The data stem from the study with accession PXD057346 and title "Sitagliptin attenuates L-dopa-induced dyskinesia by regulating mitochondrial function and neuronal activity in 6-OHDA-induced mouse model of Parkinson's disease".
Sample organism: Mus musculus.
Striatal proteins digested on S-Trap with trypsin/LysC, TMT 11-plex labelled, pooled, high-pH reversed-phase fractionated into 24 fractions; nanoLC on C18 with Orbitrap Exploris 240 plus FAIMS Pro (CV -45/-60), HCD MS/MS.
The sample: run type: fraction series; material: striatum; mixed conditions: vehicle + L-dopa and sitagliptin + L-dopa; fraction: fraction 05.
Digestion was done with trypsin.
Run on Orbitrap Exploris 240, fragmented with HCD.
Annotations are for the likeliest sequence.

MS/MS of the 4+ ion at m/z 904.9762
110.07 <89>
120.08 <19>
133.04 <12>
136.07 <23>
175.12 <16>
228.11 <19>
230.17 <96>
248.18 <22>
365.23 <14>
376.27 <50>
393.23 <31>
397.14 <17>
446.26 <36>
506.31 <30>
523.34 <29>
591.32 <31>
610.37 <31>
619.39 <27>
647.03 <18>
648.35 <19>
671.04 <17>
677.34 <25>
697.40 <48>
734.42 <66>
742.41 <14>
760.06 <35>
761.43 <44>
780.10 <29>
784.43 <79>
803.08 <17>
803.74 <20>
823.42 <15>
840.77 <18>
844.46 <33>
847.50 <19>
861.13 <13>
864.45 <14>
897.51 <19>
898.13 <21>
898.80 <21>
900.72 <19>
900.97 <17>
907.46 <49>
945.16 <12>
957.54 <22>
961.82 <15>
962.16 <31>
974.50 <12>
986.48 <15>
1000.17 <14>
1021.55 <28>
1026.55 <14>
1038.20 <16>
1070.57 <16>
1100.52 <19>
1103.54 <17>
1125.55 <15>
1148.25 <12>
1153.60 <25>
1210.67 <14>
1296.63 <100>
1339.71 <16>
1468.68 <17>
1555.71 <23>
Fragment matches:
y1: 376.27
y2: 523.34
y3: 610.37
y4: 697.40
y5: 784.43
y6: 897.51
y7: 1026.55
y9: 1210.67
y10: 1339.71
y22^3: 961.82
y23^3: 1000.17
b1: 393.23
b2: 506.31
b3: 619.39
b4: 734.42
b5: 847.50
b16^3: 760.06
b17^3: 803.08
b18^3: 840.77
b19^3: 864.45
b20^3: 907.46
b21^3: 945.16
a1: 365.23
parent-NH3^4: 900.72
imm(F): 120.08
imm(Y): 136.07
cleaved tag: 230.17
parent-NH3^4+i: 900.97
y22^3+i: 962.16
Candidate: (+229.16)-YLIDISSENEAQK(+229.16)RGDELAELSSSFK(+229.16)
Reliability: 99%
Intensity explained: 50% | Cleavages seen: 15 of 25 | Observed mass: 3615.876 Da | Residues the ladder does not order: S6-D16
Probable second peptide in the scan: (+229.16)-FVDGLM(+15.99)IHSGDPVNYYVDTAVR [z=3] - y1 175.12, y4 446.26, b3 591.32, b4 648.35, b5 761.43, y7 823.42, y8 986.48, b7 1021.55, y9 1100.52, y11 1296.63, y13 1468.68, y14 1555.71